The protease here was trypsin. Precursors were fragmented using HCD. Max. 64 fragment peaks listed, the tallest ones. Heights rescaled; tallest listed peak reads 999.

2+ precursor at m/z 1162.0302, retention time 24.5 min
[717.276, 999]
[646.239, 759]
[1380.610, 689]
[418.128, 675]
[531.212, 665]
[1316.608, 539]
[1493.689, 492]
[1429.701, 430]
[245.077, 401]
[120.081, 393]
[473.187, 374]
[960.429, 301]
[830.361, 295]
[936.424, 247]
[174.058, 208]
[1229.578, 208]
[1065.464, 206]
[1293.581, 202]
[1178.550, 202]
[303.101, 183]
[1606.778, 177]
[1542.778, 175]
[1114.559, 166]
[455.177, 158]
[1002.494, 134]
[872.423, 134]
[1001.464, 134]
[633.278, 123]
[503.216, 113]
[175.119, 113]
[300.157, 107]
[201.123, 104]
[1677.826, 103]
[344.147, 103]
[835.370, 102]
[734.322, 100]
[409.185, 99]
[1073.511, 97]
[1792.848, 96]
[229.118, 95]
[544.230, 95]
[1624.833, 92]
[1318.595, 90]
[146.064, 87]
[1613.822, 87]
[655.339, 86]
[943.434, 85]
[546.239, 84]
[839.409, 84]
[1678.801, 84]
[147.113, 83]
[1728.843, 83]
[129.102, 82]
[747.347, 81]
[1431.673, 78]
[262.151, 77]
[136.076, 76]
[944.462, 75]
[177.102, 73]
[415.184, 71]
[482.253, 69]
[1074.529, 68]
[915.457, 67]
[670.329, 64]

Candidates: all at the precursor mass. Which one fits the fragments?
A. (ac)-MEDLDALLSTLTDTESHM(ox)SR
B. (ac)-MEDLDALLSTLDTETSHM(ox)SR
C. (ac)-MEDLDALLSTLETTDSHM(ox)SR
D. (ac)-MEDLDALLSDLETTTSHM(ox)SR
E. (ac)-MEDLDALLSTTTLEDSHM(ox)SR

Answer: D

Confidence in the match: very high, 99%
Identified fragments: [(146.064, "a1"), (174.058, "b1"), (175.119, "y1"), (201.123, "internal LS"), (229.118, "internal DL"), (245.077, "internal ED"), (262.151, "y2"), (300.157, "internal LDA"), (303.101, "b2"), (344.147, "internal DLD"), (409.185, "y3"), (415.184, "internal DLDA"), (418.128, "b3"), (473.187, "internal EDLD"), (503.216, "a4"), (531.212, "b4"), (546.239, "y4"), (633.278, "y5"), (646.239, "b5"), (670.329, "y6-64"), (717.276, "b6"), (734.322, "y6"), (747.347, "y13^2"), (830.361, "b7"), (835.370, "y7"), (839.409, "y15^2"), (872.423, "y8-64"), (936.424, "y8"), (943.434, "b8"), (944.462, "y17-18^2"), (1001.464, "y9-64"), (1065.464, "y9"), (1178.550, "y10"), (1229.578, "y11-64"), (1293.581, "y11"), (1316.608, "y12-64"), (1380.610, "y12"), (1429.701, "y13-64"), (1493.689, "y13"), (1542.778, "y14-64"), (1606.778, "y14"), (1613.822, "y15-64"), (1677.826, "y15"), (1728.843, "y16-64"), (1792.848, "y16")]